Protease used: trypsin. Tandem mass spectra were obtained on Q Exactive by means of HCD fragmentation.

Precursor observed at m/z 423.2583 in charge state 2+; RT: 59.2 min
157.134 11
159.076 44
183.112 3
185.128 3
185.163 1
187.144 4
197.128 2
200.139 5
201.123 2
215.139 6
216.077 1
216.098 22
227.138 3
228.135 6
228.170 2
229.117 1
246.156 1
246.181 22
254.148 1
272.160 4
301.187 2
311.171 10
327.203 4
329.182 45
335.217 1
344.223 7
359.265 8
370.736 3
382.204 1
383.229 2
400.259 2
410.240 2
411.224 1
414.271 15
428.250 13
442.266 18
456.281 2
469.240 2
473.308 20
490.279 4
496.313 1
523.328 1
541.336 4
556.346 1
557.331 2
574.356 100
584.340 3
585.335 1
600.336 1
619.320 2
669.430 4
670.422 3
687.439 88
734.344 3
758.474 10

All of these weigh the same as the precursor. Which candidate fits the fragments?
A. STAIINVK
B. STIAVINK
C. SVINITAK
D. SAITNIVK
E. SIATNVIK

Answer D: SAITNIVK.

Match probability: 99%
Fragment assignments:
internal-AI-CO: 157.134
b2: 159.076
internal-AI: 185.128
internal-IT-CO: 187.144
internal-IT-H2O: 197.128
internal-NI-CO: 200.139
internal-IT: 215.139
internal-TN: 216.098
internal-NI: 228.135
y2-H2O: 228.170
y2: 246.181
b3-H2O: 254.148
b3: 272.160
internal-ITN-H2O: 311.171
internal-NIV: 327.203
internal-ITN: 329.182
y6-H2O++: 335.217
y6++: 344.223
y3: 359.265
y7-H2O++: 370.736
internal-TNIV: 428.250
internal-ITNI: 442.266
y4-NH3: 456.281
b5-H2O: 469.240
y4: 473.308
y5-H2O: 556.346
y5-NH3: 557.331
y5: 574.356
b6: 600.336
y6-H2O: 669.430
y6: 687.439
y7: 758.474